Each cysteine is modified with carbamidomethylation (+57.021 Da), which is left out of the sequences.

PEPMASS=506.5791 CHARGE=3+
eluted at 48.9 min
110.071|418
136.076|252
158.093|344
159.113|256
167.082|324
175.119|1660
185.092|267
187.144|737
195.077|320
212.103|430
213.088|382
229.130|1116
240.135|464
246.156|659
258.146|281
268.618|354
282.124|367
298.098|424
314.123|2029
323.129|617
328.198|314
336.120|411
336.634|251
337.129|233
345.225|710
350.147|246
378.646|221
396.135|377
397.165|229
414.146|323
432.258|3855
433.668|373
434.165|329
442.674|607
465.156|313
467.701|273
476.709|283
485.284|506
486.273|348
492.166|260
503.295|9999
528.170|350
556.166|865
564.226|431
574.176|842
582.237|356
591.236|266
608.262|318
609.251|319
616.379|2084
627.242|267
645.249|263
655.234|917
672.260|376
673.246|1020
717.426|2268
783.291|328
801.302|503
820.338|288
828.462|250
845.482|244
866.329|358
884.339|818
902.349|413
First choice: EM[+15.9949]HCVQTIASVAR 99%
Mods: oxidation on M2
Elemental formula: C61H104N20O21S2
Calculated mass: 1516.7126 Da
Precursor mass error: +1.9 ppm
Cleavages seen: 10 of 12
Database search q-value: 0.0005
Annotated peaks:
- 503.295: y5
- 432.258: y4
- 717.426: y7
- 616.379: y6
- 175.119: y1
- 229.130: y2-NH3
- 673.246: b5
- 655.234: b5-H2O
- 556.166: b4-H2O
- 574.176: b4
- 884.339: b7-H2O
- 345.225: y3
- 246.156: y2
- 442.674: b7-H2O++
- 485.284: y5-H2O
- 801.302: b6
- 240.135: int ASV-H2O
- 298.098: int HC
- 110.071: immonium H
- 902.349: b7
- 213.088: b2-CH4SO
- 396.135: b3-H2O
- 486.273: y5-NH3
- 158.093: y1-NH3
- 783.291: b6-H2O
- 414.146: b3
- 328.198: y3-NH3
- 258.146: int ASV
- 645.249: a5
- 828.462: y8-NH3
- 350.147: b3-CH4SO
- 845.482: y8
- 337.129: b5++
- 397.165: int HCV

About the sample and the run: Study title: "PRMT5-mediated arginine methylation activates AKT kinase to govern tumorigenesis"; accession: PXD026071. The origin of the sample is Homo sapiens. Experimental condition: strain: HEK293T; material: cells; genotype: HA-AKT1 overexpression; time: 48 h post transfection; extract: HA immunoprecipitation, AKT1 gel band. Proteins were cut into peptides with trypsin. The measurements used Orbitrap Fusion Lumos as the mass spectrometer and HCD for fragmentation.